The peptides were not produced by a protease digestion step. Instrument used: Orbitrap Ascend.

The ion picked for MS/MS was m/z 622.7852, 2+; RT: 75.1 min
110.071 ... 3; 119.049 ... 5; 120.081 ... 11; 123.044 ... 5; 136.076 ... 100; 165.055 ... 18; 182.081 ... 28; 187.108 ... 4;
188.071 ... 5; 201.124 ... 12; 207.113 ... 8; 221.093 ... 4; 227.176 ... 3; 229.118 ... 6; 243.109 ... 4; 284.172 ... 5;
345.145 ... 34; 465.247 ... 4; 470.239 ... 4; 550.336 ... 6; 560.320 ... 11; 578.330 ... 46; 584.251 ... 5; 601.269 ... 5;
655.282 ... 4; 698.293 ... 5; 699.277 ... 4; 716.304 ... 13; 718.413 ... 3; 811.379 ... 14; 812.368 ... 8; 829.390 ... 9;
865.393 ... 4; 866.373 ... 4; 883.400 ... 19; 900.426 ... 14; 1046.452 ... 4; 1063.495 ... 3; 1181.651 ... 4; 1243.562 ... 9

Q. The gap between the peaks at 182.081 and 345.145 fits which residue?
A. Observed difference: 163.064. Matching residue: tyrosine (Y). Residue mass: 163.063.

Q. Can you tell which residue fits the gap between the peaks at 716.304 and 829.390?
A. The spacing of 113.086 matches leucine or isoleucine (L/I), whose residue mass is 113.084.

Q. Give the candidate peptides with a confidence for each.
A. EVMNQNLAYY - secure

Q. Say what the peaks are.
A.
- y1, 182.081
- y2, 345.145
- b2, 229.118
- b6, 716.304
- b7, 829.390
- b8, 900.426
- b9, 1063.495
- b5-H2O, 584.251
- b6-H2O, 698.293
- b6-NH3, 699.277
- b7-H2O, 811.379
- b7-NH3, 812.368
- b8-NH3, 883.400
- a2, 201.124
- internal NQ, 243.109
- internal NQNL, 470.239
- immonium Y, 136.076

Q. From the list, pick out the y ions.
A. y1 and y2.

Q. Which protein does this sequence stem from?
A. Prolyl 3-hydroxylase 1 (P3H1, Q32P28), residues 335 to 344.